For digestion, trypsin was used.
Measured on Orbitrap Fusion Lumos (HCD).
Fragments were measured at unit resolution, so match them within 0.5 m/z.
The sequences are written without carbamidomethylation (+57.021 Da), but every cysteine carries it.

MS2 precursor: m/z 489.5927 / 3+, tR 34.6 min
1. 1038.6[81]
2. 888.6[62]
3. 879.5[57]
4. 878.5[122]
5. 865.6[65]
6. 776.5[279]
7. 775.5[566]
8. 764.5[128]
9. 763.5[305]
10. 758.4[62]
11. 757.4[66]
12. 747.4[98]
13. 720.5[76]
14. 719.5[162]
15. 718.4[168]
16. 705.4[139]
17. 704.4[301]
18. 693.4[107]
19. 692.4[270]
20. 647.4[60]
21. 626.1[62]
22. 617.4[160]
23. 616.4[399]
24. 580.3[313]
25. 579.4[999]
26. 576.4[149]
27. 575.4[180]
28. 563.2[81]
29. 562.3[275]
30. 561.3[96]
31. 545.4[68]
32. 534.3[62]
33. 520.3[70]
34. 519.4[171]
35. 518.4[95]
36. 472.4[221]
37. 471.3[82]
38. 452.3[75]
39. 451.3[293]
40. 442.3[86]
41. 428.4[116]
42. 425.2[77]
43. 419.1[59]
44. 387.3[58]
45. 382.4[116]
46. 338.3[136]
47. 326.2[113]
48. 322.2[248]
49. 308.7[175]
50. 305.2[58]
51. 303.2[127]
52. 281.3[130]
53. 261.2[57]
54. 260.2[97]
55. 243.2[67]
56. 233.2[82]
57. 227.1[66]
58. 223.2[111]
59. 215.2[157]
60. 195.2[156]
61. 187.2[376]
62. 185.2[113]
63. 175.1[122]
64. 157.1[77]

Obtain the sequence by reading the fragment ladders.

Precursor m/z 489.5927 at 3+ works out to 1465.756 Da neutral mass.

y ions read from the C-terminal end; the starting point is water plus a proton (19.018):
y1 175.1: +156.1 = R
y2 322.2: +147.1 = F
y3 451.3: +129.1 = E
y4 579.4: +128.1 = K/Q
y5 692.4: +113.0 = L/I
y6 763.5: +71.1 = A
Step from the final y ion to the whole peptide (MH+): 703.3 = residues left unassigned

With a proton (1.007) as the starting point, the b ladder from the N-terminus reads:
b(n) 428.4: +427.4 = residues left unassigned
b(n) 575.4: +147.0 = F
b(n) 704.4: +129.0 = E
b(n) 775.5: +71.1 = A
b(n) 888.6: +113.1 = L/I

Putting the steps together: [gap 427.4]FEAL(K/Q)EFR. This is not a full sequence. L = Leu or Ile.

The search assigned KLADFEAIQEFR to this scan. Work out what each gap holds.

Gap 427.4 -> KLAD (427.243)
Total: 1465.757 Da calculated, 1465.756 Da from the precursor.

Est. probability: 99%
Fragment assignments: y1 = 175.1; y2-17 = 305.2; y2 = 322.2; y6(2+) = 382.4; b4 = 428.4; y3 = 451.3; y3 iso1 = 452.3; y4-18 = 561.3; y4-17 = 562.3; y4-17 iso1 = 563.2; b5 = 575.4; y4 = 579.4; y4 iso1 = 580.3; y5 = 692.4; y5 iso1 = 693.4; b6 = 704.4; b6 iso1 = 705.4; b7-18 = 757.4; y6 = 763.5; y6 iso1 = 764.5; b7 = 775.5; b7 iso1 = 776.5; b8 = 888.6